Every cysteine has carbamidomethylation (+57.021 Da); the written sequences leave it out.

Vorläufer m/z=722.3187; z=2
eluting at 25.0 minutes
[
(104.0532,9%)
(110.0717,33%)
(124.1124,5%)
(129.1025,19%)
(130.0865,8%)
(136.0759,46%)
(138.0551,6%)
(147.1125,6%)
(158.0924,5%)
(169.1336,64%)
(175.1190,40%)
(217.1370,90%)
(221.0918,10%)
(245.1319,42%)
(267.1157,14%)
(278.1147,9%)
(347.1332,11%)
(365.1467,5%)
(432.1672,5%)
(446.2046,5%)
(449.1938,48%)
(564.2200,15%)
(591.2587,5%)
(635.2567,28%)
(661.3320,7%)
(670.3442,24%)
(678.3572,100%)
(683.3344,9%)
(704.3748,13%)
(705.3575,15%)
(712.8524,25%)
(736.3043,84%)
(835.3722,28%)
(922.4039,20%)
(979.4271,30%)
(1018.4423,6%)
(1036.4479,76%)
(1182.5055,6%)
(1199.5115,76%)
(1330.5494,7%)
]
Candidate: IMYGGSVTADNCR
Estimated confidence: confident, 99%
Molecular formula: C58H94N18O21S2; Monoisotopic mass: 1442.6282 Da; Precursor mass error: -3.7 ppm; Matched intensity: 65%; Bond coverage: 11 of 12; Measured neutral mass: 1442.623 Da
Matched peaks:
217.1370,a2+
736.3043,y6+
1036.4479,y10+
1199.5115,y11+
449.1938,y3+
136.0759,imm. Y
245.1319,b2+
175.1190,y1+
979.4271,y9+
835.3722,y7+
635.2567,y5+
922.4039,y8+
564.2200,y4+
221.0918,internal-YG
278.1147,internal-YGG
104.0532,imm. M
1330.5494,y12+
1018.4423,y10-H2O+
158.0924,y1-NH3+
591.2587,b6-H2O+
432.1672,y3-NH3+
365.1467,internal-YGGS

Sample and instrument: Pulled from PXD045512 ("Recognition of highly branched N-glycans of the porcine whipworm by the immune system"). The sample was sourced from Trichuris suis. Proteolytic enzyme: trypsin. Spectrometer: Q Exactive.